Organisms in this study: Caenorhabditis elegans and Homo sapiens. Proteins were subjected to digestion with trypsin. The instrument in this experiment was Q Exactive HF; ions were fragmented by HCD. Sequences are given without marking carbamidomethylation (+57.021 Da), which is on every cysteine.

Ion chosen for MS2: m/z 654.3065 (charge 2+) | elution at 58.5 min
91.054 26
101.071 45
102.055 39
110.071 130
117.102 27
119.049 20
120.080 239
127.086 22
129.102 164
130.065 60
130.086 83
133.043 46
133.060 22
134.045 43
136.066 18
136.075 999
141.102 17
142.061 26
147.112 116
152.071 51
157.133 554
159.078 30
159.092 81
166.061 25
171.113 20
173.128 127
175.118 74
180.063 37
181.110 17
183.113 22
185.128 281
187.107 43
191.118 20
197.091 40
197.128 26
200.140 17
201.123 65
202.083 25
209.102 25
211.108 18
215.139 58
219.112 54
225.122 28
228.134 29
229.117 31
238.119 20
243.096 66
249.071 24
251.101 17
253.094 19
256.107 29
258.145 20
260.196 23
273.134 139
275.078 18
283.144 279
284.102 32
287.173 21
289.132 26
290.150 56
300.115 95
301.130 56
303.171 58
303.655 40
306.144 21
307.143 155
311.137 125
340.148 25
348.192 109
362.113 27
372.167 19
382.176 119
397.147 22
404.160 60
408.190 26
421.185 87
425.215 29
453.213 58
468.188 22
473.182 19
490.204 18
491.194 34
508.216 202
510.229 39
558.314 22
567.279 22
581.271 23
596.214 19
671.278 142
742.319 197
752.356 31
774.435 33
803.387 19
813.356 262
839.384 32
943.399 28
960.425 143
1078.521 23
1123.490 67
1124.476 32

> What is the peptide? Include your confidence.
AIYFAAYSNCK (0.99)

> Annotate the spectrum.
F immonium	120.080
y1-H2O	129.102
y1-NH3	130.086
C(cam) immonium	133.043
Y immonium	136.075
y1	147.112
a2	157.133
b2	185.128
internal FA-CO	191.118
internal SN	202.083
internal FA	219.112
internal YS	251.101
internal NC	275.078
internal YF-CO	283.144
y2-H2O	289.132
internal FAA	290.150
internal AAY	306.144
y2	307.143
internal YF	311.137
b3	348.192
internal SNC	362.113
internal YFA	382.176
y3-NH3	404.160
y3	421.185
internal YFAA	453.213
y4-H2O	490.204
y4-NH3	491.194
y4	508.216
y5	671.278
y6	742.319
y7	813.356
y8-NH3	943.399
y8	960.425
y9	1123.490

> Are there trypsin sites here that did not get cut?
Count: 0.

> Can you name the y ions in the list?
y1, y2, y3, y4, y5, y6, y7, y8 and y9.

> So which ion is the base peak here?
At m/z 136.075: Y immonium, corresponding to the immonium ion of tyrosine.